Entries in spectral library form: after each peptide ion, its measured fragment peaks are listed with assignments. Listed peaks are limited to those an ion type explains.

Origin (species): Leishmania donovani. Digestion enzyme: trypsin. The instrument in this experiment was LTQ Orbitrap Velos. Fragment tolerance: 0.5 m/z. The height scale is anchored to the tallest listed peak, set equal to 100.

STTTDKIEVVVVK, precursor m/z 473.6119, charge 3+
189.1=38 b2
246.1=49 y2
393.2=62 y7(2+)
411.2=72 y11(3+)
444.3=46 y4
543.3=100 y5
616.0=85 y11(2+)
672.5=61 y6
Confidence: 0.99

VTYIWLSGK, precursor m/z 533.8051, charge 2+
173.0=14 a2
201.0=21 b2
291.2=11 y3
346.2=15 b3-18
404.3=10 y4
433.9=4 y7(2+)
449.3=7 a4
477.3=8 b4
590.3=31 y5
663.4=7 b5
703.4=22 y6
758.5=5 b6-18
776.5=6 b6
866.5=100 y7
967.6=8 y8
Confidence: 0.99